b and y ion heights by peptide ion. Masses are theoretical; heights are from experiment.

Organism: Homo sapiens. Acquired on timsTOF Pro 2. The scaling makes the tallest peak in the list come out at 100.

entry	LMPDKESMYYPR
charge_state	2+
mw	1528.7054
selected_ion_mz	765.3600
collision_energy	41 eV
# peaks
598.298/100 [y_4]
729.339/99 [y_5]
435.235/91 [y_3]
816.371/71 [y_6]
945.413/68 [y_7]
1285.588/61 [y_10]
1073.508/49 [y_8]
1188.535/49 [y_9]

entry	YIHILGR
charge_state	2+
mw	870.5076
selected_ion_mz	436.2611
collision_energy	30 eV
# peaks
345.224/100 [y_3]
458.309/62 [y_4]
595.367/49 [y_5]
414.214/15 [b_3]
697.403/11 [b_6]
708.452/11 [y_6]
232.140/9 [y_2]
527.298/9 [b_4]

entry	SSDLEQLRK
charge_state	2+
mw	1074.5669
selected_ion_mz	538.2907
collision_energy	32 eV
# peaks
673.399/100 [y_5]
901.510/52 [y_7]
544.357/46 [y_4]
988.542/42 [y_8]
929.469/42 [b_8]
290.098/39 [b_3]
532.225/37 [b_5]
303.214/35 [y_2]
403.182/21 [b_4]
786.483/11 [y_6]
416.298/7 [y_3]

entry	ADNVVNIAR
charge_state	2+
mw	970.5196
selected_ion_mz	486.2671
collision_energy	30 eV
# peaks
572.352/100 [y_5]
671.420/63 [y_6]
473.283/58 [y_4]
301.114/55 [b_3]
359.240/51 [y_3]
400.183/35 [b_4]
900.490/28 [y_8]
785.463/6 [y_7]